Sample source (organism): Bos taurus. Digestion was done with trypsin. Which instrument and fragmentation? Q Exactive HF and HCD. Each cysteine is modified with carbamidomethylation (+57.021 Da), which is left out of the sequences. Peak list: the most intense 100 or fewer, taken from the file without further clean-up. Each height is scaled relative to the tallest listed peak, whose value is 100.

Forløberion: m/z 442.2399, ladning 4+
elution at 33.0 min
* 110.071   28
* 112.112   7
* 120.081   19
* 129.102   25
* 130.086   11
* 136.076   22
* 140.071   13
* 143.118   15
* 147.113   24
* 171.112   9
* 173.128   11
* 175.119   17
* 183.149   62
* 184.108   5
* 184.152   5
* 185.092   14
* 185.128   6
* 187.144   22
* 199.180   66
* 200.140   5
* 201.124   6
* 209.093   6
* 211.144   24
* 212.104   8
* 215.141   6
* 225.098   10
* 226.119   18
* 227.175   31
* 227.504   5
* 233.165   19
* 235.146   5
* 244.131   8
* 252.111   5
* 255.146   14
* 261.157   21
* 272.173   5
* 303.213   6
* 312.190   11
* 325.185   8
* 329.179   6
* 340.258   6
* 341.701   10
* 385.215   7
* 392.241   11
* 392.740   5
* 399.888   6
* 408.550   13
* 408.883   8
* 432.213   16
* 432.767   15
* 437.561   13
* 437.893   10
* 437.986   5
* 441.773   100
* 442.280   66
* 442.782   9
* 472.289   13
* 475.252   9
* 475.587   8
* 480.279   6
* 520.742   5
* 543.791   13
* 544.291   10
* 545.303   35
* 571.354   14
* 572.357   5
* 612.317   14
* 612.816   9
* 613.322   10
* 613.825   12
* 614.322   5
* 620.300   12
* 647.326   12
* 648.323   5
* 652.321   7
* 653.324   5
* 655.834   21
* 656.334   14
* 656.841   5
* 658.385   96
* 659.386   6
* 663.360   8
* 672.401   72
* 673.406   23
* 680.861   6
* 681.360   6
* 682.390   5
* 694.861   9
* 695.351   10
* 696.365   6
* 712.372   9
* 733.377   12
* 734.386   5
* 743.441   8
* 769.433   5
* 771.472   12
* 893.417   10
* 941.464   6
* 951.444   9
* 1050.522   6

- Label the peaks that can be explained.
  y(1)	147.11
y(2)	261.16
y(8) 2+	543.79
y(9) 2+	612.32
y(9) 3+	408.55
y(10) 2+	655.83
y(10) 3+	437.56
y(11) 2+	712.37
y(11) 3+	475.25
y(1)-H2O	129.10
y(1)-NH3	130.09
y(2)-NH3	244.13
y(10)-NH3 2+	647.33
b(2)-H2O	212.10
b(3)-H2O	325.19
b(10)-NH3 2+	613.83
b(11)-H2O 2+	694.86
b(11)-NH3 2+	695.35
precursor-NH3 4+	437.99
imm H	110.07
imm F	120.08
imm Y	136.08
y(9) 3+ 13C	408.88
y(10) 3+ 13C	437.89
y(11) 3+ 13C	475.59
y(8) 2+ 13C	544.29
y(9) 2+ 13C	612.82
y(9) 2+ 13C2	613.32
b(10)-NH3 2+ 13C	614.32
y(10) 2+ 13C	656.33
y(10) 2+ 13C2	656.84

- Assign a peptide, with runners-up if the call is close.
  QTLLSHYRPFYVNK
ID confidence: very high, 99%
Not ruled out: none

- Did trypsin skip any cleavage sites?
  None.

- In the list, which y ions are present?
  y1, y2, y8, y9, y10 and y11.

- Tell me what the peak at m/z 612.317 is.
  The ion observed at m/z 612.317 is y(9) 2+. It represents the last 9 residues (HYRPFYVNK), charge 2+.